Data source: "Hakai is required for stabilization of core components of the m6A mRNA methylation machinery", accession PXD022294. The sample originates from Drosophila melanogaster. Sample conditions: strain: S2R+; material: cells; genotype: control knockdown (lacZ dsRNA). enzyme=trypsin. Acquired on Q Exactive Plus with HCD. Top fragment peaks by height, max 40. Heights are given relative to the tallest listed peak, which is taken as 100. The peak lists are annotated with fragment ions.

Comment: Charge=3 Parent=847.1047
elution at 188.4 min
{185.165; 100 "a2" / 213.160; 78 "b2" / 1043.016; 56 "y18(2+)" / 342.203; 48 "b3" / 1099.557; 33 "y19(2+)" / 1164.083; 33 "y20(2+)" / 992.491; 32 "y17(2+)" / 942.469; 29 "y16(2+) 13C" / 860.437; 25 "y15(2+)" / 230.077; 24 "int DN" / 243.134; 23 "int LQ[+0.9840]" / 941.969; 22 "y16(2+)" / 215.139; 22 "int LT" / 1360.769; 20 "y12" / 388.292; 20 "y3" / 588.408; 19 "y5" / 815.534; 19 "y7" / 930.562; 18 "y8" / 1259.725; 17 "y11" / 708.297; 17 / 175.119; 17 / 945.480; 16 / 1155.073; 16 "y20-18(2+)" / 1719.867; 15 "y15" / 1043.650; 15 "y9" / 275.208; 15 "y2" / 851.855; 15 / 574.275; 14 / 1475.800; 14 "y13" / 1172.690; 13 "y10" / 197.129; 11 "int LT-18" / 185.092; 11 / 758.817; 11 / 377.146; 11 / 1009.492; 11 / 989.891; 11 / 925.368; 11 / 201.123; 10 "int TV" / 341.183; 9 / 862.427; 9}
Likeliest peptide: VLQ[+0.9840]LTTYDEDTSELDNLTVLKK
Match probability: 0.99
Modified residues: deamidation on Q3; Molecular formula: C111H183N25O42; Calculated mass: 2538.2952 Da; Error: -1.2 ppm; Matched intensity: 82%; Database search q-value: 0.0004; Protein: Vinculin (Vinc, O46037); Position in protein: 246-267; Species: Drosophila melanogaster; Precursor neutral mass: 2538.292 Da; Residues whose order the peaks leave open: V1-L2, D8-E9, N16-L17, T18-V19